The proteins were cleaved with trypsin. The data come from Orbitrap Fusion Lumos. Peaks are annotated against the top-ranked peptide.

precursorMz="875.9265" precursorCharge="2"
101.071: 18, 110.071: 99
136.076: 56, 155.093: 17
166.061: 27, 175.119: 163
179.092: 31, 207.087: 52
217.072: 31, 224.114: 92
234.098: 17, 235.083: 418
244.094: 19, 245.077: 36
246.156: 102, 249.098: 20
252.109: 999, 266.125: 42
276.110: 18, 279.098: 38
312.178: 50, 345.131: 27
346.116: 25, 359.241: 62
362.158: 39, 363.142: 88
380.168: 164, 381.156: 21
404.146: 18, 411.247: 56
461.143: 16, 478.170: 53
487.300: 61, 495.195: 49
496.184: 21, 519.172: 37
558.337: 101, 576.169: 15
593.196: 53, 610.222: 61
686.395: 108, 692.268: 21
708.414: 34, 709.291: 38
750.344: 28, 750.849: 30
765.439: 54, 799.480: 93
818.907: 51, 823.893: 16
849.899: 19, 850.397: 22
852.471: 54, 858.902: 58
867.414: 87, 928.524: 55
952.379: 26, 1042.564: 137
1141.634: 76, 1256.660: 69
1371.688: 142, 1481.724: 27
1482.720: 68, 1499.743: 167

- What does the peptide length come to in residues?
  15 residues long.

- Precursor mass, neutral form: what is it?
  In daltons, 1749.838, from (m/z − 1.00728) × 2.

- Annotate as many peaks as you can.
  175.119 y(1) +R; 246.156 y(2) +A; 359.241 y(3) +I; 487.300 y(4) +Q; 558.337 y(5) +A; 686.395 y(6) +Q; 799.480 y(7) +L; 928.524 y(8) +E; 1042.564 y(9) +N; 1141.634 y(10) +V; 1256.660 y(11) +D; 1371.688 y(12) +D; 1499.743 y(13) +Q; 818.907 y(14)(2+) +H; 252.109 b(2) +NH; 380.168 b(3) +Q; 495.195 b(4) +D; 610.222 b(5) +D; 709.291 b(6) +V; 952.379 b(8) +NE; 1481.724 y(13)-18; 1482.720 y(13)-17; 234.098 b(2)-18; 235.083 b(2)-17; 362.158 b(3)-18; 363.142 b(3)-17; 478.170 b(4)-17; 593.196 b(5)-17; 692.268 b(6)-17; 224.114 a(2); 867.414 p-17(2+); 244.094 int QD; 266.125 int HQ; 101.071 Imm-Q; 110.071 Imm-H

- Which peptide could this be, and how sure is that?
  NHQDDVNELQAQIAR (99%)